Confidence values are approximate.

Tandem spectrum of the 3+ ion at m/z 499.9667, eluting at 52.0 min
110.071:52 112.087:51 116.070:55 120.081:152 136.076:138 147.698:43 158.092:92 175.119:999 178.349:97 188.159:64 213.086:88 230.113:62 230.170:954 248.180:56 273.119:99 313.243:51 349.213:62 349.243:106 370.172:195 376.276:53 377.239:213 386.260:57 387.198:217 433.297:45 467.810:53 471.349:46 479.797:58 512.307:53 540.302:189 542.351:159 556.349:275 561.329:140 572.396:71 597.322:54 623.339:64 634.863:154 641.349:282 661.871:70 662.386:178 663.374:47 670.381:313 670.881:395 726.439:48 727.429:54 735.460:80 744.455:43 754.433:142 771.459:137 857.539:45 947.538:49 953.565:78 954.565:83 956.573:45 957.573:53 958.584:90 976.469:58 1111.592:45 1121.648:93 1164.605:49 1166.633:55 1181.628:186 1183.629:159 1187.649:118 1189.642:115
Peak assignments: [(175.119, "y1"), (387.198, "y3"), (744.455, "y4"), (857.539, "y5"), (958.584, "y6"), (479.797, "y6++"), (1121.648, "y7"), (561.329, "y7++"), (377.239, "b1"), (540.302, "b2"), (641.349, "b3"), (754.433, "b4"), (556.349, "b5++"), (662.386, "b7++"), (158.092, "y1-NH3"), (273.119, "y2-NH3"), (370.172, "y3-NH3"), (726.439, "y4-H2O"), (727.429, "y4-NH3"), (623.339, "b3-H2O"), (349.243, "a1"), (512.307, "a2"), (213.086, "int(PD)"), (471.349, "int(LK(+229.16))"), (572.396, "int(TLK(+229.16))"), (735.460, "int(YTLK(+229.16))"), (112.087, "Imm-R-NH3"), (120.081, "Imm-F"), (136.076, "Imm-Y"), (230.170, "whole tag")]
Best candidate: (+229.16)-FYTLK(+229.16)PDR
Confidence: 0.99
Mods: a TMT 6/10/11-plex tag on the N-terminus and a TMT 6/10/11-plex tag on K5; Formula: C65[13C]8H114N14[15N]2O17; Calculated monoisotopic mass: 1496.8757 Da; Error: +1.7 ppm; Matched intensity: 62%; Bonds covered: 6 of 7; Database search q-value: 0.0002; From protein: NmrA-like family domain-containing protein 1 (Nmral1, Q8K2T1); Protein's organism: Mus musculus; Observed mass: 1496.878 Da

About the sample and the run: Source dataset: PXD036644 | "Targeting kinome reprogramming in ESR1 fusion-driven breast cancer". The study's record names Homo sapiens and Mus musculus. Conditions of this sample: material: patient-derived xenograft tumor; clinical group: ER-positive breast cancer; fraction: 04. Digestion of the proteins employed trypsin. Run on LTQ Orbitrap, fragmented with HCD.